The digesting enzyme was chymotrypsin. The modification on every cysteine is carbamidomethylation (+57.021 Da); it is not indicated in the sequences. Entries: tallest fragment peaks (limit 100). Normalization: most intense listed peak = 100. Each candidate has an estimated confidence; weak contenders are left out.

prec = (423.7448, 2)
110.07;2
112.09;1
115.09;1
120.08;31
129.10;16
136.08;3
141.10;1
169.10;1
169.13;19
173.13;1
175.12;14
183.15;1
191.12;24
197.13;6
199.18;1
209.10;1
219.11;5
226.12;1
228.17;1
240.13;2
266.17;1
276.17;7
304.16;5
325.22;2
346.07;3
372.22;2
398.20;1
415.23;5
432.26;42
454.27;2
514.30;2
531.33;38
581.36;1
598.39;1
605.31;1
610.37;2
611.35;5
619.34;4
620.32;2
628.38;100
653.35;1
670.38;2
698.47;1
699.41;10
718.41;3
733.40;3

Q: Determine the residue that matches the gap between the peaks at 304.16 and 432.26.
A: Subtraction gives 128.10, which matches the residue mass of lysine (K) (128.09).

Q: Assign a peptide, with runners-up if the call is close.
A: FAPVKER
Match probability: 99%

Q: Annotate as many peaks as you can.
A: 175.12 is y1, 304.16 is y2, 432.26 is y3, 531.33 is y4, 266.17 is y4^2+, 628.38 is y5, 699.41 is y6, 219.11 is b2, 415.23 is b4, 514.30 is y4-NH3, 610.37 is y5-H2O, 611.35 is y5-NH3, 191.12 is a2, 141.10 is internal AP-CO, 169.10 is internal AP, 169.13 is internal PV-CO, 197.13 is internal PV, 228.17 is internal VK, 325.22 is internal PVK, 454.27 is internal PVKE, 112.09 is R-NH3 immonium, 120.08 is F immonium

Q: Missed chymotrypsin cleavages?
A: 1 altogether: after F1.

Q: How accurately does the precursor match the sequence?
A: Error in ppm: -1.1 (calculated m/z 423.7452).

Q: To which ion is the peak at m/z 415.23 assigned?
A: The peak at m/z 415.23 comes from b4, that is, the first 4 residues (FAPV), charge 1+.

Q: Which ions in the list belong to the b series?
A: b2 and b4.